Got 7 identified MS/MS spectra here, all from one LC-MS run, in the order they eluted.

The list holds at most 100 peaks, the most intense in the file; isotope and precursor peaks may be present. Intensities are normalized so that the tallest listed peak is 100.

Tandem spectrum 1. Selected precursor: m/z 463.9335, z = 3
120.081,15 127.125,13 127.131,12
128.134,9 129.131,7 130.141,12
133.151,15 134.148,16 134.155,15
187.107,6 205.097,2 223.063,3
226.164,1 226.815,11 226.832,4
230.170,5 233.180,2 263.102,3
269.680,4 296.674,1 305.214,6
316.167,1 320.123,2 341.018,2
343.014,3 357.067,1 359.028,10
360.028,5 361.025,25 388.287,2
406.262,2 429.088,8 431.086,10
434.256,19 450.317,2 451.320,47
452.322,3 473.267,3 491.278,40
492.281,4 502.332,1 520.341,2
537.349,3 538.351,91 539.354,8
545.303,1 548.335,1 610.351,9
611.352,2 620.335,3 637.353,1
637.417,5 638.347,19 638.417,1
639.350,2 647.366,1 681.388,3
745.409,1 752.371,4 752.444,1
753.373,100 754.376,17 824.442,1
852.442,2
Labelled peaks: 451.320 = y1 +K(+304.21), 226.164 = y1++, 538.351 = y2 +S, 269.680 = y2++, 637.417 = y3 +V, 752.444 = y4 +D, 434.256 = b1 +(+304.21)-E, 491.278 = b2 +G, 638.347 = b3 +F, 753.373 = b4 +D, 852.442 = b5 +V, 520.341 = y2-H2O, 473.267 = b2-H2O, 620.335 = b3-H2O, 406.262 = a1, 610.351 = a3, 824.442 = a5, 187.107 = int VS, 205.097 = int GF, 263.102 = int FD, 320.123 = int GFD, 120.081 = imm. F, 305.214 = tag ion, 127.125 = tag reporter, 127.131 = tag reporter, 128.134 = tag reporter, 129.131 = tag reporter, 130.141 = tag reporter, 133.151 = tag reporter, 134.148 = tag reporter, 134.155 = tag reporter, 452.322 = y1 M+1, 492.281 = b2 M+1, 539.354 = y2 M+1, 611.352 = a3 M+1, 638.417 = y3 M+1, 639.350 = b3 M+1, 754.376 = b4 M+1
First choice: (+304.21)-EGFDVSK(+304.21) [confident]
Elemental formula: C50[13C]14H102N10[15N]4O19
Error: -0.7 ppm
Neutral mass: 1388.779 Da

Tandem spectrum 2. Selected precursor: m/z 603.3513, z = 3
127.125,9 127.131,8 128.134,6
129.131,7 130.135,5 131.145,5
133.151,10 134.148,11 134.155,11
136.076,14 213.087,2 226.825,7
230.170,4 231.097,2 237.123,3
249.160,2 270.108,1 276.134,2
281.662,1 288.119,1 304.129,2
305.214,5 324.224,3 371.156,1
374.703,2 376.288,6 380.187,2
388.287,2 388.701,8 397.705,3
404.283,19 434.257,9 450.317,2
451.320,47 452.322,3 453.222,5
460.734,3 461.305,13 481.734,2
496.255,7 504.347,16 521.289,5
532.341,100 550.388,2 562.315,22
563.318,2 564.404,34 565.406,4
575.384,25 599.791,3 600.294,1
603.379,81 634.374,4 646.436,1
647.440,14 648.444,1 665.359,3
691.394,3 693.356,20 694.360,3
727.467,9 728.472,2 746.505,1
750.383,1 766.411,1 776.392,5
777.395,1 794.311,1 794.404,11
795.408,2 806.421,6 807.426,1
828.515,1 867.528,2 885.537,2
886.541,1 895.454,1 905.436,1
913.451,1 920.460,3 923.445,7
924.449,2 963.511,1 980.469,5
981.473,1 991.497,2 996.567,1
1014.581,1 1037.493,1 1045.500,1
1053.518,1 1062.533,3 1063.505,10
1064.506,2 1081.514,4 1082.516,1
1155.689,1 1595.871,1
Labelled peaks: 451.320 = y1 +K(+304.21), 550.388 = y2 +V, 647.440 = y3 +P, 324.224 = y3++, 746.505 = y4 +V, 521.289 = b2 +(+304.21)-TD, 634.374 = b3 +L, 691.394 = b4 +G, 806.421 = b5 +D, 920.460 = b6 +N, 991.497 = b7 +A, 1062.533 = b8 +A, 963.511 = a7, 305.214 = tag ion, 127.125 = tag reporter, 127.131 = tag reporter, 128.134 = tag reporter, 129.131 = tag reporter, 130.135 = tag reporter, 131.145 = tag reporter, 133.151 = tag reporter, 134.148 = tag reporter, 134.155 = tag reporter, 452.322 = y1 M+1, 648.444 = y3 M+1, 807.426 = b5 M+1
First choice: (+304.21)-TDLGDNAAVPVK(+304.21) [confident]
Elemental formula: C67[13C]14H136N16[15N]4O25
Error: -0.9 ppm
Neutral mass: 1807.032 Da
Further peaks fit a co-eluting peptide: (+304.21)-EQMTEGTYLK(+304.21), 3+, precursor 603.33. Ions: 562.315 = b2, 564.404 = y2, 693.356 = b3, 727.467 = y3, 794.404 = b4, 828.515 = y4, 885.537 = y5, 923.445 = b5, 980.469 = b6, 1014.581 = y6, 1081.514 = b7

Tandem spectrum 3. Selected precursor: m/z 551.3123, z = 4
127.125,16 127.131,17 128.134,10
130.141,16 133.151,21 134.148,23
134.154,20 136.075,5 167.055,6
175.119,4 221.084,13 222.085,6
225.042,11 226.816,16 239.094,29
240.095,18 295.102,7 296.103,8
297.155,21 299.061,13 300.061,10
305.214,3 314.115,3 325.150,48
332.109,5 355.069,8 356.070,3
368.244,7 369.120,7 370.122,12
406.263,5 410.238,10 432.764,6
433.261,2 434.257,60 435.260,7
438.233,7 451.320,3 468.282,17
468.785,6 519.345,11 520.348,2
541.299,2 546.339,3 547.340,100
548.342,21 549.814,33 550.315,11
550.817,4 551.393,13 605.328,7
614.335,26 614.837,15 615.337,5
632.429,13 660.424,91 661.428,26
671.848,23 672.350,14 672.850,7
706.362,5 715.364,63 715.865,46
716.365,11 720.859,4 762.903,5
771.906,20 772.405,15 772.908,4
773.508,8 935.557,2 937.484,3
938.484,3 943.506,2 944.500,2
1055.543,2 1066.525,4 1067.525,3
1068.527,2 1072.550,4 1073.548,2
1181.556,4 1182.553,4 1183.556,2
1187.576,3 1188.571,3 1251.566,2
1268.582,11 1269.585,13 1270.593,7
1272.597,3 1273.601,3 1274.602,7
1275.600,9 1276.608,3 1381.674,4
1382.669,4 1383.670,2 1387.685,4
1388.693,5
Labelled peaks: 175.119 = y1 +R, 368.244 = y3++ +QK(+304.21), 432.764 = y4++ +E, 935.557 = y5 +A, 468.282 = y5++, 614.335 = y7++ +EY, 671.848 = y8++ +D, 715.364 = y9++ +S, 771.906 = y10++ +L, 434.257 = b1 +(+304.21)-E, 547.340 = b2 +L, 660.424 = b3 +L, 773.508 = b4 +L, 541.299 = y6-NH3++, 605.328 = y7-H2O++, 706.362 = y9-H2O++, 762.903 = y10-H2O++, 406.263 = a1, 519.345 = a2, 632.429 = a3, 332.109 = int SDE, 136.075 = imm. Y, 305.214 = tag ion, 127.125 = tag reporter, 127.131 = tag reporter, 128.134 = tag reporter, 130.141 = tag reporter, 133.151 = tag reporter, 134.148 = tag reporter, 134.154 = tag reporter, 435.260 = b1 M+1, 468.785 = y5++ M+1, 520.348 = a2 M+1, 548.342 = b2 M+1, 614.837 = y7++ M+1, 615.337 = y7++ M+2, 661.428 = b3 M+1, 672.350 = y8++ M+1, 672.850 = y8++ M+2, 715.865 = y9++ M+1, 716.365 = y9++ M+2, 772.405 = y10++ M+1, 772.908 = y10++ M+2
First choice: (+304.21)-ELLLSDEYAEQK(+304.21)R [confident]
Elemental formula: C85[13C]14H162N20[15N]4O31
Error: +0.5 ppm
Neutral mass: 2201.220 Da

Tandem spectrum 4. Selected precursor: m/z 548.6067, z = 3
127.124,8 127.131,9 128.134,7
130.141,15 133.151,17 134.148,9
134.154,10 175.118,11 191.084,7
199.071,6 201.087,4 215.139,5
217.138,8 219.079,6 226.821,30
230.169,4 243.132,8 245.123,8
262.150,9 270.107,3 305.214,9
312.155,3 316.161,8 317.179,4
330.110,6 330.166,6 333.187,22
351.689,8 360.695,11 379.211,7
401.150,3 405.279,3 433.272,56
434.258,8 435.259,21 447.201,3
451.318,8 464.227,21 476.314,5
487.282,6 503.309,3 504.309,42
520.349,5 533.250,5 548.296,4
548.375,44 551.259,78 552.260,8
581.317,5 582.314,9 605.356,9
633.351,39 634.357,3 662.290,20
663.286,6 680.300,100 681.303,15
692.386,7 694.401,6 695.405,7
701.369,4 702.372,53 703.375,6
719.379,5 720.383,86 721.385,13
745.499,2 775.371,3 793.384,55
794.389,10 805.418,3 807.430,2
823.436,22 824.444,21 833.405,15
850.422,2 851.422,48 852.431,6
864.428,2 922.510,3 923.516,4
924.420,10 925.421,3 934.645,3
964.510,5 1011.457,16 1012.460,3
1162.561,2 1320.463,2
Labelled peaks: 175.118 = y1 +R, 262.150 = y2 +S, 333.187 = y3 +A, 464.227 = y4 +M, 551.259 = y5 +S, 680.300 = y6 +E, 793.384 = y7 +L, 924.420 = y8 +M, 1011.457 = y9 +S, 433.272 = b1 +(+304.21)-Q, 504.309 = b2 +A, 633.351 = b3 +E, 720.383 = b4 +S, 851.422 = b5 +M, 964.510 = b6 +L, 245.123 = y2-NH3, 316.161 = y3-NH3, 447.201 = y4-NH3, 533.250 = y5-H2O, 662.290 = y6-H2O, 775.371 = y7-H2O, 487.282 = b2-NH3, 702.372 = b4-H2O, 833.405 = b5-H2O, 1162.561 = b8-H2O, 405.279 = a1, 476.314 = a2, 605.356 = a3, 692.386 = a4, 191.084 = int SM-CO, 201.087 = int AE, 215.139 = int LE-CO, 219.079 = int SM, 243.132 = int LE, 312.155 = int LES-H2O, 330.166 = int LES, 305.214 = tag ion, 127.124 = tag reporter, 127.131 = tag reporter, 128.134 = tag reporter, 130.141 = tag reporter, 133.151 = tag reporter, 134.148 = tag reporter, 134.154 = tag reporter, 552.260 = y5 M+1, 634.357 = b3 M+1, 681.303 = y6 M+1, 703.375 = b4-H2O M+1, 721.385 = b4 M+1, 794.389 = y7 M+1, 852.431 = b5 M+1, 925.421 = y8 M+1, 1012.460 = y9 M+1
First choice: (+304.21)-QAESMLESMASR [confident]
Elemental formula: C60[13C]7H115N17[15N]2O24S2
Error: +0.2 ppm
Neutral mass: 1642.798 Da

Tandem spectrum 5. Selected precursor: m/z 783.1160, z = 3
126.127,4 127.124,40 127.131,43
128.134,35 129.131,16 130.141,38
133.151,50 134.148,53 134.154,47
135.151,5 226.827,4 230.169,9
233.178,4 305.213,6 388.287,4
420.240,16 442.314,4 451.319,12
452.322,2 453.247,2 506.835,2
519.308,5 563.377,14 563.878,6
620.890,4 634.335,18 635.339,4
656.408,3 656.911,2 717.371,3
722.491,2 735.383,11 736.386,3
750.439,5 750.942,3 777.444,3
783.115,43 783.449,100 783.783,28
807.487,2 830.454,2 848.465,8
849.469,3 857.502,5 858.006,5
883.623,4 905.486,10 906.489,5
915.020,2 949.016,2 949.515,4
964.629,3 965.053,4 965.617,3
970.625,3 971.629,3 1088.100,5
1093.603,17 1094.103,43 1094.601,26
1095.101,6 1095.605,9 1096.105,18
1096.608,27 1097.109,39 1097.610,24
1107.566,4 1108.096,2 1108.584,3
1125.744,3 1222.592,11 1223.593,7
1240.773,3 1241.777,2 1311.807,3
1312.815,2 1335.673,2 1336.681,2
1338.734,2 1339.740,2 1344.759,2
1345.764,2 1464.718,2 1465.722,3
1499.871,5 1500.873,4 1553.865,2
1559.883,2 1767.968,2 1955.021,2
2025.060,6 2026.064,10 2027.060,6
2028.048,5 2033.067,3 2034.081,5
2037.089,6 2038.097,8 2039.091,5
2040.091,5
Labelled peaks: 451.319 = y1 +K(+304.21), 883.623 = y2 +K(+304.21), 442.314 = y2++, 506.835 = y3++ +E, 1125.744 = y4 +I, 563.377 = y4++, 1240.773 = y5 +D, 620.890 = y5++, 1311.807 = y6 +A, 656.408 = y6++, 1499.871 = y8 +GM, 750.439 = y8++, 857.502 = y10++ +TL, 915.020 = y11++ +D, 420.240 = b1 +(+304.21)-D, 519.308 = b2 +V, 634.335 = b3 +D, 735.383 = b4 +T, 848.465 = b5 +L, 905.486 = b6 +G, 1107.566 = b8 +MA, 1222.592 = b9 +D, 1335.673 = b10 +I, 1464.718 = b11 +E, 949.016 = b12++ +K(+304.21), 717.371 = b4-H2O, 830.454 = b5-H2O, 777.444 = p-NH3+++, 783.115 = p+++, 305.213 = tag ion, 126.127 = tag reporter, 127.124 = tag reporter, 127.131 = tag reporter, 128.134 = tag reporter, 129.131 = tag reporter, 130.141 = tag reporter, 133.151 = tag reporter, 134.148 = tag reporter, 134.154 = tag reporter, 135.151 = tag reporter, 452.322 = y1 M+1, 563.878 = y4++ M+1, 635.339 = b3 M+1, 656.911 = y6++ M+1, 736.386 = b4 M+1, 750.942 = y8++ M+1, 783.449 = p+++ M+1, 783.783 = p+++ M+2, 849.469 = b5 M+1, 858.006 = y10++ M+1, 906.489 = b6 M+1, 949.515 = b12++ M+1, 1223.593 = b9 M+1, 1241.777 = y5 M+1, 1312.815 = y6 M+1, 1336.681 = b10 M+1, 1465.722 = b11 M+1, 1500.873 = y8 M+1
First choice: (+304.21)-DVDTLGMADIEK(+304.21)K(+304.21) [confident]
Elemental formula: C84[13C]21H178N18[15N]6O32S
Error: -1.0 ppm
Neutral mass: 2346.326 Da

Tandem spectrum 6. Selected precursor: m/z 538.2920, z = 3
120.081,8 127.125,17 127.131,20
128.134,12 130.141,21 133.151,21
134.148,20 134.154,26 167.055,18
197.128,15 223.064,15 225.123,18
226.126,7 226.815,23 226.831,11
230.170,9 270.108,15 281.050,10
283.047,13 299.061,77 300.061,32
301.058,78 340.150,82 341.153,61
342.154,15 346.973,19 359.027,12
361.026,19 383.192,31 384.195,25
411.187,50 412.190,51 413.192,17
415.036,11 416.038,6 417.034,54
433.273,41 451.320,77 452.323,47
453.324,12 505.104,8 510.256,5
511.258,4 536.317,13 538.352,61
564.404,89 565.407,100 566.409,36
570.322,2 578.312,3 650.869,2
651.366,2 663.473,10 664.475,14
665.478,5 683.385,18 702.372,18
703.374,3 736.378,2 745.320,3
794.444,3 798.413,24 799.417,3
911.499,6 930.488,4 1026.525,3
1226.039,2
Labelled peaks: 536.317 = y4, 683.385 = y5 +F, 798.413 = y6 +D, 911.499 = y7 +I, 1026.525 = y8 +D, 433.273 = b1 +(+304.21)-Q, 702.372 = b4 +PGD, 930.488 = b6 +ID, 570.322 = b3-NH3, 120.081 = imm. F, 127.125 = tag reporter, 127.131 = tag reporter, 128.134 = tag reporter, 130.141 = tag reporter, 133.151 = tag reporter, 134.148 = tag reporter, 134.154 = tag reporter, 703.374 = b4 M+1, 799.417 = y6 M+1
First choice: (+304.21)-QPGDIDFYVVR [probable]
Elemental formula: C68[13C]7H114N16[15N]2O21
Error: -2.5 ppm
Neutral mass: 1611.854 Da

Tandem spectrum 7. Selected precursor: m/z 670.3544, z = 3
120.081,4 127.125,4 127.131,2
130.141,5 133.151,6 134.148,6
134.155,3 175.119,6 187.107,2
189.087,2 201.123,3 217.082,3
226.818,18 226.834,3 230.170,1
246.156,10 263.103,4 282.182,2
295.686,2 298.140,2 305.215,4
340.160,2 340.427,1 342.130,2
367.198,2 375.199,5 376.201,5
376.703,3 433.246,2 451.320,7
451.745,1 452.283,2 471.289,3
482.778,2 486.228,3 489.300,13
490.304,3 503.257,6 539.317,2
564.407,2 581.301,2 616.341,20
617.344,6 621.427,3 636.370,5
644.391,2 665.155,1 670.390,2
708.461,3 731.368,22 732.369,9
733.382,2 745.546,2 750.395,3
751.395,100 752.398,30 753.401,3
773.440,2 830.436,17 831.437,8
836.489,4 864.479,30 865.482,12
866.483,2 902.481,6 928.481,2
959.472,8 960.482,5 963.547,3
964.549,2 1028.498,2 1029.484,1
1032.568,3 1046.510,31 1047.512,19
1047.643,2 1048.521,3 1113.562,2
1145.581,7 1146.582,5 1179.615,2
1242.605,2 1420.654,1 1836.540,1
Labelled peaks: 175.119 = y1 +R, 246.156 = y2 +A, 375.199 = y3 +E, 503.257 = y4 +Q, 616.341 = y5 +L, 731.368 = y6 +D, 830.436 = y7 +V, 959.472 = y8 +E, 1046.510 = y9 +S, 1145.581 = y10 +V, 489.300 = b2 +(+304.21)-PS, 636.370 = b3 +F, 751.395 = b4 +D, 864.479 = b5 +I, 963.547 = b6 +V, 1179.615 = b8 +SE, 486.228 = y4-NH3, 1028.498 = y9-H2O, 1029.484 = y9-NH3, 471.289 = b2-H2O, 733.382 = b4-H2O, 1032.568 = b7-H2O, 836.489 = a5, 187.107 = int VS, 189.087 = int SE-CO, 217.082 = int SE, 263.103 = int FD, 120.081 = imm. F, 305.215 = tag ion, 127.125 = tag reporter, 127.131 = tag reporter, 130.141 = tag reporter, 133.151 = tag reporter, 134.148 = tag reporter, 134.155 = tag reporter, 490.304 = b2 M+1, 617.344 = y5 M+1, 732.369 = y6 M+1, 752.398 = b4 M+1, 753.401 = b4 M+2, 831.437 = y7 M+1, 865.482 = b5 M+1, 866.483 = b5 M+2, 960.482 = y8 M+1, 964.549 = b6 M+1, 1047.512 = y9 M+1, 1048.521 = y9 M+2, 1146.582 = y10 M+1
First choice: (+304.21)-PSFDIVSEVDLQEAR [confident]
Elemental formula: C82[13C]7H142N20[15N]2O30
Error: -1.2 ppm
Neutral mass: 2008.041 Da

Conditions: The digest was prepared with trypsin. Acquisition was done on Orbitrap Fusion Lumos.